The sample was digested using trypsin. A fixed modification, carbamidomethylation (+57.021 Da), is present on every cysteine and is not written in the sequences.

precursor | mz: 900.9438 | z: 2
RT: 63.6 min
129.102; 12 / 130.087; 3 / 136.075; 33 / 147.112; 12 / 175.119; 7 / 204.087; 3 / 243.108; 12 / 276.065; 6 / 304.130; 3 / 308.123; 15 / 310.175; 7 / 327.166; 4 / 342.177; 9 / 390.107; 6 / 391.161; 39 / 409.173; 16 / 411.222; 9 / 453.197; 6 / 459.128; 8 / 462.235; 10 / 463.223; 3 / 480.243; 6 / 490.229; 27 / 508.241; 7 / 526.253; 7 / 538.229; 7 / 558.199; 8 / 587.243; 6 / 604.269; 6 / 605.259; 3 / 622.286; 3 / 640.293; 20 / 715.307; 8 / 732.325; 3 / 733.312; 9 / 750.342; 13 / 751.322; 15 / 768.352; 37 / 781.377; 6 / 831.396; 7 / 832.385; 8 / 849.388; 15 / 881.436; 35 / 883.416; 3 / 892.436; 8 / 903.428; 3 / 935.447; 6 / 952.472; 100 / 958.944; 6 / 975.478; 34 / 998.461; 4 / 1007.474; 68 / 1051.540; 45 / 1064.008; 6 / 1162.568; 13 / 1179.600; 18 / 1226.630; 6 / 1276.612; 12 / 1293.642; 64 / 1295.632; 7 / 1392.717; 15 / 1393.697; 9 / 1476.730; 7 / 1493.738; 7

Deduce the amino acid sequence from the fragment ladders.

Charge 2+ and m/z 900.9438 put the neutral mass of the precursor at 1799.873 Da.

The y series goes from the C-terminus, and its starting value is water plus a proton (19.018):
y1 147.112: +128.094 = K
y2 310.175: +163.063 = Y
y3 411.222: +101.047 = T
y4 526.253: +115.031 = D
y5 640.293: +114.040 = N
y6 768.352: +128.059 = Q
y7 881.436: +113.084 = L/I
y8 952.472: +71.036 = A
y9 1051.540: +99.068 = V
y10 1179.600: +128.060 = Q
y11 1293.642: +114.042 = N
y12 1392.717: +99.075 = V
Delta mass, final y ion to intact peptide (MH+): 408.16 = residues not identified by this step

The b series is read from the N-terminus and starts from a proton (1.007):
b(n) 308.123: +307.116 = possibly C(+57.02) + F (order not shown)
b(n) 409.173: +101.050 = T
b(n) 508.241: +99.068 = V
b(n) 622.286: +114.045 = N
b(n) 750.342: +128.056 = Q

The steps fix <307.116>TVNQVALQNDTYK, where a mass stands for residues that they leave open. L is written for L/I.

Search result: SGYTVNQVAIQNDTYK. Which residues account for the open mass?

SGY accounts for the 307.116 gap (calc. 307.117).
Whole peptide: calculated 1799.869 Da, measured 1799.873.

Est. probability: 99%
Peak identities:
* 129.102 = y1-H2O
* 130.087 = y1-NH3
* 136.075 = Imm-Y
* 147.112 = y1
* 243.108 = int NQ
* 308.123 = b3
* 310.175 = y2
* 342.177 = int VNQ
* 391.161 = b4-H2O
* 409.173 = b4
* 411.222 = y3
* 480.243 = a5
* 490.229 = b5-H2O
* 508.241 = b5
* 526.253 = y4
* 604.269 = b6-H2O
* 605.259 = b6-NH3
* 622.286 = b6
* 640.293 = y5
* 732.325 = b7-H2O
* 733.312 = b7-NH3
* 750.342 = b7
* 751.322 = y6-NH3
* 768.352 = y6
* 831.396 = b8-H2O
* 832.385 = b8-NH3
* 881.436 = y7
* 892.436 = precursor-NH3++
* 903.428 = b9-NH3
* 935.447 = y8-NH3
* 952.472 = y8
* 1051.540 = y9
* 1162.568 = y10-NH3
* 1179.600 = y10
* 1276.612 = y11-NH3
* 1293.642 = y11
* 1392.717 = y12
* 1476.730 = y13-NH3